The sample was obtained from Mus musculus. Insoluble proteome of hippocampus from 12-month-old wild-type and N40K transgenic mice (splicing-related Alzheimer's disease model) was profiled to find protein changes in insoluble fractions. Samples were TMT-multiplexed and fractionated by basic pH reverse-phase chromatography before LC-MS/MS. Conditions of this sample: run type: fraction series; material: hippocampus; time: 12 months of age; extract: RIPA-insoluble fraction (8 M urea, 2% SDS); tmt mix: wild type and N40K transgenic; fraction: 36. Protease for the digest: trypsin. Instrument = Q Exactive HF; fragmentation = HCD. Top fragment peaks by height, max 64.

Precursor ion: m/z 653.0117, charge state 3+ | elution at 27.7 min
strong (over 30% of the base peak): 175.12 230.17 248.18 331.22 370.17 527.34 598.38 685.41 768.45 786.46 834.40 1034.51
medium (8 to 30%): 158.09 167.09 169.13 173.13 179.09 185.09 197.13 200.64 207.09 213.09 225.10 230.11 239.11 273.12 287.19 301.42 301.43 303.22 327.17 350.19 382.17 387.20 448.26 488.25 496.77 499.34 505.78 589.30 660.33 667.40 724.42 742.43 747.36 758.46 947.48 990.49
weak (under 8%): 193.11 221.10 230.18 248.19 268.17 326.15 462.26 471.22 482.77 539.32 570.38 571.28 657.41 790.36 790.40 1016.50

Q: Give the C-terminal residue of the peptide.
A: Arginine, i.e. R.

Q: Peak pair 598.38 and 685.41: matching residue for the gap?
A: The gap comes to 87.03. The residue that fits is serine (S), residue mass 87.03.

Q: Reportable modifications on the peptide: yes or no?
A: Yes. To report: a TMT 6/10/11-plex tag on the N-terminus.

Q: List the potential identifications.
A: [TMT6plex]-TPVASTHSISSATTPDR
Certainty: 0.99

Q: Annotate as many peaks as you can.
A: 175.12 y1, 230.17 tag ion, 786.46 b6, 331.22 b1, 834.40 y8, 370.17 y3-NH3, 598.38 b4, 527.34 b3, 685.41 b5, 768.45 b6-H2O, 1034.51 y10, 947.48 y9, 747.36 y7, 667.40 b5-H2O, 758.46 a6, 225.10 internal HS, 387.20 y3, 496.77 b8-H2O(2+), 499.34 a3, 213.09 internal PD, 589.30 y5, 303.22 a1, 158.09 y1-NH3, 197.13 internal PV, 169.13 internal PV-CO, 239.11 internal TH, 660.33 y6, 505.78 b8(2+), 207.09 internal HS-H2O, 488.25 y4, 273.12 y2-NH3, 185.09 internal PD-CO, 326.15 internal STH, 471.22 y4-NH3, 657.41 a5, 462.26 b7(2+), 268.17 internal PVA, 1016.50 y10-H2O, 570.38 a4, 571.28 y5-H2O

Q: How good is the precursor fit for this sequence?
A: Theoretical m/z = 653.0111, thus error = +0.9 ppm.

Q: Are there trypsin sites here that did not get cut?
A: It has none.